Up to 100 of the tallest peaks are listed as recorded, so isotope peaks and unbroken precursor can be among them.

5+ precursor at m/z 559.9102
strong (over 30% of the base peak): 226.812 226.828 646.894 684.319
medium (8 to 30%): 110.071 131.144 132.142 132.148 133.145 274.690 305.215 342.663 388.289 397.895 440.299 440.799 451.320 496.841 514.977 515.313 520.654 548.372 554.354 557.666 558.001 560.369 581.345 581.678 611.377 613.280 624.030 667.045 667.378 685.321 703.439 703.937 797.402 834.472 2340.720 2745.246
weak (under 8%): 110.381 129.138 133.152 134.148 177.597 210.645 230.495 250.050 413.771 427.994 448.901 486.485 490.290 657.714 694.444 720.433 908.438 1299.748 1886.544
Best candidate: (tmtpro)-K(tmtpro)AAIDNAIHQAQELAN(-nh3)GFHR
Probability correct: 70%
Other candidates: none
What each peak is:
684.319	y6
646.894	b7++
554.354	b5++
611.377	b6++
581.678	b11+++ isotope
624.030	b12+++
581.345	b11+++
558.001	b10+++ isotope
440.299	b3++
110.071	imm H
557.666	b10+++
685.321	y6 isotope
514.977	b9+++
131.144	tag reporter
703.439	b8++
667.045	b13+++
132.148	tag reporter
667.378	b13+++ isotope
797.402	y7
440.799	b3++ isotope
305.215	intact tag
613.280	y5
132.142	tag reporter
703.937	b8++ isotope
515.313	b9+++ isotope
133.145	tag reporter
496.841	b4++
342.663	y6++
908.438	y8-H2O
129.138	tag reporter
133.152	tag reporter
134.148	tag reporter

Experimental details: The digestion used trypsin. MS/MS acquired on Orbitrap Fusion Lumos.